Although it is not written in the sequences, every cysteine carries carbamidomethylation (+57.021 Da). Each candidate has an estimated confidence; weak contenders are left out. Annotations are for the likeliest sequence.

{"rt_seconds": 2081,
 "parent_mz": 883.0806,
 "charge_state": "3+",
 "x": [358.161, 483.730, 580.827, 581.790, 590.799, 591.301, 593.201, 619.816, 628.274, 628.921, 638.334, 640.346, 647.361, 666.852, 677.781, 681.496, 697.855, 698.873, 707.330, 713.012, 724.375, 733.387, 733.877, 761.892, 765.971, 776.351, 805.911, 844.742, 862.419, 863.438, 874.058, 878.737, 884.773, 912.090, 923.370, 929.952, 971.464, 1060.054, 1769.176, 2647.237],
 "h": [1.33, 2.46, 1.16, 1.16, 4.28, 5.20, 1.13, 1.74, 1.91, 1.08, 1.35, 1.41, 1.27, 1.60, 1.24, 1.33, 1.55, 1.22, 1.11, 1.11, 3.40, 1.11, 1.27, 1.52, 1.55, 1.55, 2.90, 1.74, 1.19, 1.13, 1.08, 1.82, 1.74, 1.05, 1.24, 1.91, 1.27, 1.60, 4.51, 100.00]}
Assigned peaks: {"y5": 591.301, "y13++": 677.781, "y24+++": 844.742, "b9++": 483.730, "b11++ +IT": 590.799, "b13++ +IT": 697.855, "b14++ +A": 733.387, "b15++ +G": 761.892, "b17++ +SN": 862.419, "b19++ +MS": 971.464, "y15-NH3++": 776.351, "b11-H2O++": 581.790, "b12-H2O++": 638.334, "b14-H2O++": 724.375, "precursor": 2647.237}
Assignment: DLGTGKEQHITITAGSNMSDSEIDK, probable
Mods: none
Molecular formula: C108H179N31O44S
Precursor error: -9.2 ppm
Measured neutral mass: 2646.220 Da

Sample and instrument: The protease here was trypsin.